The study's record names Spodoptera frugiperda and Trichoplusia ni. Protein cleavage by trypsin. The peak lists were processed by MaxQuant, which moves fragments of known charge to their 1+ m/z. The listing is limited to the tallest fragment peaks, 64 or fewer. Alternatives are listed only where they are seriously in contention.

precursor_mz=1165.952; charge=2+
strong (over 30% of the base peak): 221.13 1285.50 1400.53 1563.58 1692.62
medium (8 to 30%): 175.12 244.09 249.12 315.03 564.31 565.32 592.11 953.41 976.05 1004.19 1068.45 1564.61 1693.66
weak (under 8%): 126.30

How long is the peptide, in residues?
18 amino acid residues.

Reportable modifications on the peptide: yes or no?
Yes. What should be reported: carbamidomethylation on C10 and carbamidomethylation on C13.

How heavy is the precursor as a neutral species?
Taking the proton mass 1.00728 off the m/z and then multiplying by 2 gives 2329.889 Da.

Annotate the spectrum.
175.12: y1+
221.13: a2+
244.09: DQ internal
249.12: b2+
564.31: y4+
953.41: y7+
1068.45: y8+
1285.50: y10+
1400.53: y11+
1563.58: y12+
1692.62: y13+

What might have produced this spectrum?
TFDQFEYDGC[Carbamidomethyl]DNC[Carbamidomethyl]DEFLR
Conf.: 0.99